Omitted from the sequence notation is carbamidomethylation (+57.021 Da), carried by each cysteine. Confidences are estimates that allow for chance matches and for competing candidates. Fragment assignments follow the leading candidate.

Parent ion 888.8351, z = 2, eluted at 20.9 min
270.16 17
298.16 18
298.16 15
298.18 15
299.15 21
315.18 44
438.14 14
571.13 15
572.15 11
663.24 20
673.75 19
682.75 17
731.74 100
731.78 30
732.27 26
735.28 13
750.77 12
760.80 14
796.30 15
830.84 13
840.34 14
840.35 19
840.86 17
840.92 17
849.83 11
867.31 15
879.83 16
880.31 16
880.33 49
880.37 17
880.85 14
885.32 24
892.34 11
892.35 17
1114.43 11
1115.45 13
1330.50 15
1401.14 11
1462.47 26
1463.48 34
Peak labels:
663.24	y5
892.35	y8 +SAA
1462.47	y12
731.74	y12 2+
315.18	b2 +WK
885.32	b6
1114.43	b9 +SAA
1330.50	b11 +SE
298.16	b2-NH3
867.31	b6-H2O
879.83	parent-H2O 2+
880.33	parent-NH3 2+
1463.48	y12 M+1
What it could be:
1) WKPDY(ph)DSAASEY(ph)GK, fairly high, 85%
Modified residues: phosphorylation on Y5 and phosphorylation on Y12 | Chemical formula: C73H103N17O31P2 | Monoisotopic mass: 1775.6481 Da | Precursor mass error: +4.2 ppm | Cleavages seen: 4 of 13 | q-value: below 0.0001 | From protein: Gamma-soluble NSF attachment protein (NAPG, Q99747) | Protein positions: 27-40

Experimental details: The sample analysed here came from Homo sapiens. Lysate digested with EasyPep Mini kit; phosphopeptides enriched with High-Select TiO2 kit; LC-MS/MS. Experimental condition: strain: HEK293T; material: cell lysate; extract: TiO2 phosphopeptide enrichment. The sample was digested using trypsin.